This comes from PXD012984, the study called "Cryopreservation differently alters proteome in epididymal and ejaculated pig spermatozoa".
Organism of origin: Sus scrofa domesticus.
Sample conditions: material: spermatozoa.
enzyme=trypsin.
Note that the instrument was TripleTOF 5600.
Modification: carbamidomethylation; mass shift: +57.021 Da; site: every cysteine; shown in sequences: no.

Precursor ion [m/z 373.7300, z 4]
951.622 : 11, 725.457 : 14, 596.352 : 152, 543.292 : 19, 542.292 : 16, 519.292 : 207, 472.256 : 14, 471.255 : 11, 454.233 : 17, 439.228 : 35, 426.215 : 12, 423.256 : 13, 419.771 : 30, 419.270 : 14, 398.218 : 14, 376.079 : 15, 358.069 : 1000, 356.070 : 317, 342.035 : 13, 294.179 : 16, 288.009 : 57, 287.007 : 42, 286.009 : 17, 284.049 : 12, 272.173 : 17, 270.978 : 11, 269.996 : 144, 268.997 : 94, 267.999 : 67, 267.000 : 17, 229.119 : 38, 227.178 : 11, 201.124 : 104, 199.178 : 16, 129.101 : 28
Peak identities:
- 272.17: y2
- 596.35: y5
- 419.27: y7++
- 471.26: b4
- 542.29: b5
- 454.23: b4-NH3
Candidate sequences:
1) KVENALIKPINPR (prob. 0.90)
Mods: none | Formula: C67H118N20O18 | Calculated monoisotopic mass: 1490.8933 Da | Error: -1.6 ppm | Intensity explained: 9% | Cleavages seen: 5 of 12 | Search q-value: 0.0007 | Observed mass: 1490.891 Da | Residues the ladder does not order: K1-N4, I7-K8, P9-N11, P12-R13